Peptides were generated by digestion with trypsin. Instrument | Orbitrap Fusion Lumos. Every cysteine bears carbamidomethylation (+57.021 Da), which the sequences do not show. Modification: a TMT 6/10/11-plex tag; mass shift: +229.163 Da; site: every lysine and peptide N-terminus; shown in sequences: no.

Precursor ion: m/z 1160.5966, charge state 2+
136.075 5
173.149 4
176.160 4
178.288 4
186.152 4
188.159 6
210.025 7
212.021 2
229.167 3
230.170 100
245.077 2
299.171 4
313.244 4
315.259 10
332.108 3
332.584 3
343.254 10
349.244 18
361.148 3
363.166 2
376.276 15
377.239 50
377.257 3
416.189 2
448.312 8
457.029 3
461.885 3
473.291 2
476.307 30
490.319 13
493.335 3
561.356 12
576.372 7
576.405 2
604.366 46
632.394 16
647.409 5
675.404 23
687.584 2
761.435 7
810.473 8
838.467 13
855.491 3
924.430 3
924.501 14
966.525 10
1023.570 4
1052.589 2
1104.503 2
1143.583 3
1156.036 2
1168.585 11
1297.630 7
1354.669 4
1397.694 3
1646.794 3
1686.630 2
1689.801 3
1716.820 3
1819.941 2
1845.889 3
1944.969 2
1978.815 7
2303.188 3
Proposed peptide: FVQAYQSDEVYEAANK
Assignment confidence: 0.99
Other possibilities: none found
Chemical formula: C99[13C]8H160N22[15N]2O33; Share of listed intensity explained: 78%; Bonds covered: 14 of 15; Residues whose order the peaks leave open: S7-D8
Peaks accounted for: 376.276: y1+; 490.319: y2+; 561.356: y3+; 632.394: y4+; 761.435: y5+; 924.501: y6+; 1023.570: y7+; 1354.669: y10+; 1716.820: y13+; 377.239: b1+; 476.307: b2+; 604.366: b3+; 675.404: b4+; 838.467: b5+; 966.525: b6+; 1168.585: b8+; 1297.630: b9+; 473.291: y2-NH3+; 349.244: a1+; 448.312: a2+; 576.372: a3+; 647.409: a4+; 810.473: a5+; 245.077: DE internal; 299.171: VQA internal; 332.108: SDE internal; 363.166: QAY internal; 136.075: imm. Y; 230.170: whole tag